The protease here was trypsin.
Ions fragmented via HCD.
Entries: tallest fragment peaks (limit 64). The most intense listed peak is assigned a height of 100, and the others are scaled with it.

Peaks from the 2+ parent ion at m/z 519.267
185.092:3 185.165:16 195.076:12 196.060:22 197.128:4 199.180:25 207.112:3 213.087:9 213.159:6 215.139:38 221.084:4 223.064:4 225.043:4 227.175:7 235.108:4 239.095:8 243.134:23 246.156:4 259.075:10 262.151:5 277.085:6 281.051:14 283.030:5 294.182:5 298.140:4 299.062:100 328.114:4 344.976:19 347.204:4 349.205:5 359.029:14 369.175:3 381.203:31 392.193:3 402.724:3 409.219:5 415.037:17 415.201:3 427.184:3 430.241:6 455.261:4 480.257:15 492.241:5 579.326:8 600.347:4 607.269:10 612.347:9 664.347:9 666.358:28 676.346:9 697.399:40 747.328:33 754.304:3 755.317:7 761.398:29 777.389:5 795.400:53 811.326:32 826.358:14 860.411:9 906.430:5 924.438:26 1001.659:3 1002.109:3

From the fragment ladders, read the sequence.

Converting the precursor at m/z 519.267 (2+) to neutral mass gives 1036.519 Da.

y ions: C-terminus first, starting mass water plus a proton (19.018):
y2 246.156: +227.138 = a gap that fits A + R, or L/I + N, or Q + V (order open)
y3 409.219: +163.063 = Y
y4 480.257: +71.038 = A
y5 579.326: +99.069 = V
y6 666.358: +87.032 = S
y7 795.400: +129.042 = E
y8 924.438: +129.038 = E
Between the last y ion and the whole peptide (MH+): 113.09 = L/I

So far the sequence reads LEESVAY<gap 227.138>, with masses in place of the unread parts. I and L are not distinguished.

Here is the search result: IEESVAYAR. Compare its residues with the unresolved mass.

227.138 Da is AR, whose residues add up to 227.138.
Total: 1036.519 Da calculated, 1036.519 Da from the precursor.

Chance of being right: 99%
Peaks accounted for:
| m/z | ion |
|---|---|
| 246.156 | y2 |
| 409.219 | y3 |
| 480.257 | y4 |
| 579.326 | y5 |
| 666.358 | y6 |
| 795.400 | y7 |
| 924.438 | y8 |
| 243.134 | b2 |
| 392.193 | y3-NH3 |
| 777.389 | y7-H2O |
| 906.430 | y8-H2O |
| 215.139 | a2 |
Probable second peptide in the scan: ILGM[Oxidation]DTESR (2+), giving b2 227.175, y2 262.151, y4 492.241, y5 607.269, y6 754.304, y7 811.326